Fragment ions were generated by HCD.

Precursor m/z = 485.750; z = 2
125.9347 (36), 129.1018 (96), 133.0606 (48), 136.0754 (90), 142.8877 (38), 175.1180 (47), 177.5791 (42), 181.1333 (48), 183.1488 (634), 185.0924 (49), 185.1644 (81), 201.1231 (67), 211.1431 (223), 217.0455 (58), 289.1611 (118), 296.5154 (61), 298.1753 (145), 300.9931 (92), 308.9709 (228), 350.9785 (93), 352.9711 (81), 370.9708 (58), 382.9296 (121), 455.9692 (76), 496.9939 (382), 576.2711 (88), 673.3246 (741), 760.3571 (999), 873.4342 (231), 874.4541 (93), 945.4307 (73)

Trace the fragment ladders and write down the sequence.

With a charge of 2+, the precursor at m/z 485.750 amounts to 969.485 Da as a neutral molecule.

y fragments, read from the C-terminus, starting with one water and one proton (19.018):
y1 175.1180: +156.1002 = R
y2 289.1611: +114.0431 = N
y? 576.2711: +287.1100 = a gap (could be T + W, in either order)
y? 673.3246: +97.0535 = P
y? 760.3571: +87.0325 = S
y? 873.4342: +113.0771 = L/I
Delta (MH+ - last y): 97.06 = P

b ladder from the N-terminus, baseline proton = 1.007:
b2 211.1431: +210.1358 = a gap (could be L/I + P, in either order)
b3 298.1753: +87.0322 = S

The steps fix PLSP<287.1100>NR, where a mass stands for residues that they leave open. Mass does not tell L from I, so L stands for either.

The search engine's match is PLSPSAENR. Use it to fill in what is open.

- SAE: calculated 287.112, observed 287.1100
Peptide mass: 969.488 Da (calculated).

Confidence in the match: 0.99
Fragment matches: y1 at 175.1180, y2 at 289.1611, y5 at 576.2711, y6 at 673.3246, y7 at 760.3571, y8 at 873.4342, b2 at 211.1431, b3 at 298.1753, a2 at 183.1488, internal SP at 185.0924, internal LS at 201.1231